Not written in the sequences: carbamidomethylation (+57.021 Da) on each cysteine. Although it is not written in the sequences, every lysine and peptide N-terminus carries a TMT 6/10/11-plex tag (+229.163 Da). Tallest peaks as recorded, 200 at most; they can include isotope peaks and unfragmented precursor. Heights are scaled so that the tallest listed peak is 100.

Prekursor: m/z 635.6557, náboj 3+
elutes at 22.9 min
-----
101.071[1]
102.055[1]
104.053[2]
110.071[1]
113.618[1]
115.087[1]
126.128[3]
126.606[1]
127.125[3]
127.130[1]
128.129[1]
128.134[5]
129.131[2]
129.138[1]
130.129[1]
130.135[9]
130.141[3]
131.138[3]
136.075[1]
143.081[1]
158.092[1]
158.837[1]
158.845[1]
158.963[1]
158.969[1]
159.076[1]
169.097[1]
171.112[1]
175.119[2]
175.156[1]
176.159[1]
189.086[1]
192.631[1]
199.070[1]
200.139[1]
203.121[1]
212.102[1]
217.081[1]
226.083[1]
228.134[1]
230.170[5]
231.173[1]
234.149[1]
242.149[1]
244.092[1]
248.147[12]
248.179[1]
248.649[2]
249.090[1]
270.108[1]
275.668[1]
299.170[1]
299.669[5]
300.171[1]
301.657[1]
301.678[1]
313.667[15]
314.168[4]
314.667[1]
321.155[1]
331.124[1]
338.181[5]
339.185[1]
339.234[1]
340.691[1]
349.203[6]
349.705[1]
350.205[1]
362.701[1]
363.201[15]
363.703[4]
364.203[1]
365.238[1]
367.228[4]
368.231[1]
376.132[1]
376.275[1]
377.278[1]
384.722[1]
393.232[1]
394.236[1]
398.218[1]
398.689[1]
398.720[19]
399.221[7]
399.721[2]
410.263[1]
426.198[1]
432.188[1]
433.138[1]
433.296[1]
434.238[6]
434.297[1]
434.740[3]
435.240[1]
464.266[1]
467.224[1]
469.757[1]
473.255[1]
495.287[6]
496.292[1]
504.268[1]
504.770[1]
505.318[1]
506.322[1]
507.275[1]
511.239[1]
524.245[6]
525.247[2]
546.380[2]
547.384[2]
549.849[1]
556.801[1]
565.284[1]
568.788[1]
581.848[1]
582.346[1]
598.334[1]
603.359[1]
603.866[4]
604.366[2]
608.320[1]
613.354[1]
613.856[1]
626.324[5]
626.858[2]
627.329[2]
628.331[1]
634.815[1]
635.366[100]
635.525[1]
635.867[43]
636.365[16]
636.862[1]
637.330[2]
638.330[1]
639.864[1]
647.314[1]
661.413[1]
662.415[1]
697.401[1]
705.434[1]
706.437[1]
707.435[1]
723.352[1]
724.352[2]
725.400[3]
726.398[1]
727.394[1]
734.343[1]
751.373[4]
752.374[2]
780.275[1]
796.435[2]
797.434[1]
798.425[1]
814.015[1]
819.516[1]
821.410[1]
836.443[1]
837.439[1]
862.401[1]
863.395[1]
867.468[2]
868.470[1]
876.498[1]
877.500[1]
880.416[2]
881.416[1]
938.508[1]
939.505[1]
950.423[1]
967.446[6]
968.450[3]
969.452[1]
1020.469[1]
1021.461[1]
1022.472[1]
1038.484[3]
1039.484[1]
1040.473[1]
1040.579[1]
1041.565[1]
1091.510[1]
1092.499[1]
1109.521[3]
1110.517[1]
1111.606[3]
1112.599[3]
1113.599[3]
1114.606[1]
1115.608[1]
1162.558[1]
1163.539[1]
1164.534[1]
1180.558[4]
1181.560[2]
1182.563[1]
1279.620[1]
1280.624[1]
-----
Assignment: HQMVAAASENLGEYR
Assignment confidence: very strong, 99%
Mods: only the fixed ones | Molecular formula: C78[13C]4H130N23[15N]O26S | Calculated monoisotopic mass: 1903.9413 Da | Error: +2.1 ppm | Species: Oceanidesulfovibrio marinus
Annotation: 101.071 is Q immonium, 102.055 is E immonium, 104.053 is M immonium, 110.071 is H immonium, 115.087 is internal AA-CO, 126.128 is reporter, 127.125 is reporter, 127.130 is reporter, 128.129 is reporter, 128.134 is reporter, 129.131 is reporter, 129.138 is reporter, 130.129 is reporter, 130.135 is reporter, 130.141 is reporter, 131.138 is reporter, 136.075 is Y immonium, 143.081 is internal AA, 158.092 is y1-NH3, 159.076 is internal AS, 171.112 is internal VA, 175.119 is y1, 189.086 is internal SE-CO, 199.070 is internal SE-H2O, 200.139 is internal NL-CO, 217.081 is internal SE, 226.083 is internal EN-H2O, 228.134 is internal NL, 230.170 is tag ion, 231.173 is tag ion iso1, 242.149 is internal VAA, 244.092 is internal EN, 248.147 is b2²⁺, 248.649 is b2²⁺ iso1, 313.667 is b3²⁺, 314.168 is b3²⁺ iso1, 314.667 is b3²⁺ iso2, 321.155 is y2-NH3, 331.124 is internal SEN, 338.181 is y2, 339.185 is y2 iso1, 339.234 is a1, 363.201 is b4²⁺, 363.703 is b4²⁺ iso1, 364.203 is b4²⁺ iso2, 367.228 is b1, 368.231 is b1 iso1, 398.720 is b5²⁺, 399.221 is b5²⁺ iso1, 399.721 is b5²⁺ iso2, 434.238 is b6²⁺, 434.740 is b6²⁺ iso1, 435.240 is b6²⁺ iso2, 467.224 is y3, 469.757 is b7²⁺, 495.287 is b2, 496.292 is b2 iso1, 504.268 is b8-H2O²⁺, 504.770 is b8-H2O²⁺ iso1, 524.245 is y4, 525.247 is y4 iso1, 568.788 is b9-H2O²⁺, 598.334 is a3, 608.320 is b3-H2O, 626.324 is b3, 627.329 is b3 iso1, 628.331 is b3 iso2, 637.330 is y5, 638.330 is y5 iso1, 697.401 is a4, 725.400 is b4, 726.398 is b4 iso1, 734.343 is y6-NH3, 751.373 is y6, 752.374 is y6 iso1, 796.435 is b5, 797.434 is b5 iso1, 862.401 is y7-H2O, 867.468 is b6, 868.470 is b6 iso1, 880.416 is y7, 881.416 is y7 iso1, 938.508 is b7, 939.505 is b7 iso1, 950.423 is y8-NH3, 967.446 is y8, 968.450 is y8 iso1, 969.452 is y8 iso2, 1020.469 is y9-H2O, 1021.461 is y9-NH3, 1022.472 is y9-NH3 iso1, 1038.484 is y9, 1039.484 is y9 iso1, 1091.510 is y10-H2O, 1092.499 is y10-NH3, 1109.521 is y10, 1110.517 is y10 iso1, 1162.558 is y11-H2O, 1163.539 is y11-NH3, 1164.534 is y11-NH3 iso1, 1180.558 is y11, 1181.560 is y11 iso1, 1182.563 is y11 iso2, 1279.620 is y12, 1280.624 is y12 iso1

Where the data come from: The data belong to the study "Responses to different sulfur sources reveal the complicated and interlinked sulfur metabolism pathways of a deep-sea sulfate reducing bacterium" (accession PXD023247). The analysed material came from Oceanidesulfovibrio marinus. Recorded for this sample: run type: fraction series; strain: CS1; material: cells. Enzyme: trypsin. Fragment spectra were generated by HCD and measured on Q Exactive Plus.